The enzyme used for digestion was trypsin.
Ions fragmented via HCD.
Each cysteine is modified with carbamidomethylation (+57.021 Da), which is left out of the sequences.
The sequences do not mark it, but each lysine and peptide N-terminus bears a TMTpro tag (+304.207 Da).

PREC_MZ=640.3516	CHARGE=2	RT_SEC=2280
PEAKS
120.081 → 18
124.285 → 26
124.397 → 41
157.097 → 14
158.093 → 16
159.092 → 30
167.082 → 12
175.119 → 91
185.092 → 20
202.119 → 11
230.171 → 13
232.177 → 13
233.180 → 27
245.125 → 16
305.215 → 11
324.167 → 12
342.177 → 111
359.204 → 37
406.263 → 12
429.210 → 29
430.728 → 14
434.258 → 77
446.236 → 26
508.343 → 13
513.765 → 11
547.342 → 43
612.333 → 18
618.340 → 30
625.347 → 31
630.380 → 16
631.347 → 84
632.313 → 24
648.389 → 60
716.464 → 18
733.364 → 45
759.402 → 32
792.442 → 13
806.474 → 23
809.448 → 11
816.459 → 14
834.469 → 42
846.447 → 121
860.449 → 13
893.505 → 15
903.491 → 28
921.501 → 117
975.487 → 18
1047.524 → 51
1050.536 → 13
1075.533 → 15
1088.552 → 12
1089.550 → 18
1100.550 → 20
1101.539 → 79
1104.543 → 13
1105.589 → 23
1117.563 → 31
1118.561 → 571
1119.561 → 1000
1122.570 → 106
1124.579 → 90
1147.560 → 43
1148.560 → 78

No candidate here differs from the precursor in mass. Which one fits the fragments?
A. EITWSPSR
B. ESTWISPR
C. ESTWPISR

The answer is EITWSPSR, option A. Compare the matched b and y ions: 12 for A, 7 for B and 5 for C.

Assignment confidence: near certain, 99%
What each peak is: {"158.093": "y1-NH3", "159.092": "imm(W)", "175.119": "y1", "245.125": "y2-NH3", "305.215": "tag ion", "342.177": "y3-NH3", "359.204": "y3", "406.263": "a1", "429.210": "y4-NH3", "434.258": "b1", "446.236": "y4", "547.342": "b2", "630.380": "b3-H2O", "631.347": "prec-H2O++", "632.313": "y5", "648.389": "b3", "733.364": "y6", "806.474": "a4", "816.459": "b4-H2O", "834.469": "b4", "846.447": "y7", "893.505": "a5", "903.491": "b5-H2O", "921.501": "b5", "1105.589": "b7"}